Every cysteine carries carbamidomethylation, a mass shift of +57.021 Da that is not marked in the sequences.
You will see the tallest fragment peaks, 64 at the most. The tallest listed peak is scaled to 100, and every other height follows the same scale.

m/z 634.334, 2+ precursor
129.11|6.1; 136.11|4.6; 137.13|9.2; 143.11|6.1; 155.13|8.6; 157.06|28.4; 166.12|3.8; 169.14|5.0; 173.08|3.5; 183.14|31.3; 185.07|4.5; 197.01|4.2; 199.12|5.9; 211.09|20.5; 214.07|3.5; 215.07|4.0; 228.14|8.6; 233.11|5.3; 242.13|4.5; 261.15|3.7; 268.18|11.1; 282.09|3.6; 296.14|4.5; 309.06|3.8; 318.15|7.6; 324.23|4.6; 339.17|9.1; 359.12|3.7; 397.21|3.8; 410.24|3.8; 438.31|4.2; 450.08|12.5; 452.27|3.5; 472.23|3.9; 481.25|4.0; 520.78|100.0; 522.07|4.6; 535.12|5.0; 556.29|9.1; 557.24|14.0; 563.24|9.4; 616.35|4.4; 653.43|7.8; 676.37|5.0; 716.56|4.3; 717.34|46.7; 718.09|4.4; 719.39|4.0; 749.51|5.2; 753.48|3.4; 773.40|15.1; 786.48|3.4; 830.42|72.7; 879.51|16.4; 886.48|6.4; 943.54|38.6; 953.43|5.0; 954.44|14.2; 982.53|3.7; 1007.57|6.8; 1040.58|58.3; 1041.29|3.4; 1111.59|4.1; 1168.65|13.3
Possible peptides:
  VGAPLICCEIK(+8.01) 99%
Elemental formula: C48[13C]6H94N12[15N]2O16S2 | Theoretical neutral mass: 1266.6556 Da | Explained intensity: 63% | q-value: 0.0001 | Protein match: Long-chain-fatty-acid--CoA ligase 4 (ACSL4, O60488) | Protein's organism: Homo sapiens | Observed mass: 1266.653 Da
Assignments: 129.11 (a2), 137.13 (y1-H2O), 155.13 (y1), 157.06 (b2), 211.09 (b3-NH3), 228.14 (b3), 268.18 (y2), 397.21 (y3), 410.24 (a5), 438.31 (b5), 472.23 (y7 2+), 520.78 (y8 2+), 556.29 (y9 2+), 557.24 (y4), 717.34 (y5), 830.42 (y6), 943.54 (y7), 982.53 (b9-H2O), 1040.58 (y8), 1111.59 (y9), 1168.65 (y10)

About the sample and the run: Origin (species): Homo sapiens. Sample details: strain: HEK293 Flp-In T-REx; material: whole cell lysate; medium: SILAC DMEM high glucose with 10% dialyzed FBS; time: 72 h after siRNA transfection; silac mix: TRABD siRNA versus non-targeting siRNA. The peptides come from proteins digested with trypsin. Fragmentation by HCD; spectra measured on Orbitrap Ascend. Low-resolution MS/MS; allow 0.5 m/z on fragment masses.